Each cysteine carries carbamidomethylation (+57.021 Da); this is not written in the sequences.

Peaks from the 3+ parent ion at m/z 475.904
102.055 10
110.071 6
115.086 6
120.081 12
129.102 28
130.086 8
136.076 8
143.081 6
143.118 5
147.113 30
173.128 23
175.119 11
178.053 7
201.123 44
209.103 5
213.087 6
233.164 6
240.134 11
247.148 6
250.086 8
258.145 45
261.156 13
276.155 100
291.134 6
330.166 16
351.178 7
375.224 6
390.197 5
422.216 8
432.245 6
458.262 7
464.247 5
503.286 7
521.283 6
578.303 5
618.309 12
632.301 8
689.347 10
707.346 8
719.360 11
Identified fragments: imm(E) 102.055, imm(H) 110.071, a2+ 115.086, y1-H2O+ 129.102, y1-NH3+ 130.086, b2+ 143.081, y1+ 147.113, y2+ 261.156, int(TDL) 330.166, b4+ 351.178, y3+ 390.197, b5+ 422.216, y4+ 503.286, b6+ 521.283, b7+ 578.303, y5+ 618.309, b8+ 707.346, y6+ 719.360
Sequence: AAAHAVGETDLENK
Confidence in the match: high, 99%
Competing matches: nothing close
PTMs: none | Formula: C59H96N18O23 | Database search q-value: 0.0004

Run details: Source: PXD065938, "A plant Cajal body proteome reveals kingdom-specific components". Source organism: Nicotiana benthamiana. Proteins were digested with trypsin. Fragment peaks have been charge-reduced to 1+ wherever their charge could be determined.